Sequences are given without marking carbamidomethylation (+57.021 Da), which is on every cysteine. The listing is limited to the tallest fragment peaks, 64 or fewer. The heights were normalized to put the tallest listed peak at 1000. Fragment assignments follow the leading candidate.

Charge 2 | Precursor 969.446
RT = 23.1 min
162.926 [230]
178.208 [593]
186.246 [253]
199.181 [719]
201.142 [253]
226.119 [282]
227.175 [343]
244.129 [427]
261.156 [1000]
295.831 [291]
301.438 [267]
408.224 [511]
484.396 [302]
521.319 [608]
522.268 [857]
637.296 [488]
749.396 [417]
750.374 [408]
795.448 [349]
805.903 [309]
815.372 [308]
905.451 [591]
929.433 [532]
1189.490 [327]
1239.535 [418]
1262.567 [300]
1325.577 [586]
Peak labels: 261.16 -> y2 +NK, 408.22 -> y3 +F, 522.27 -> y4 +N, 749.40 -> y6 +IN, 227.18 -> b2 +II, 1189.49 -> b11, 244.13 -> y2-NH3, 1325.58 -> y12-CH4SO, 199.18 -> a2
Match: IIANHSGM(ox)SM(ox)DINNFNK [probable]
Modifications: oxidation on M8 and oxidation on M10; Elemental formula: C80H128N24O28S2; Calculated monoisotopic mass: 1936.8771 Da; Backbone bonds with an ion: 5 of 16; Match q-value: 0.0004; Organism: Flavobacterium johnsoniae; Measured neutral mass: 1936.877 Da

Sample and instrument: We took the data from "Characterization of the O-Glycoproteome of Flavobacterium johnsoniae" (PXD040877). The specimen is from Flavobacterium johnsoniae UW101. Experimental condition: strain: UW101; extract: SDS-PAGE gel bands, trypsin digest. The protease used was trypsin. Instrument = Orbitrap Fusion Lumos.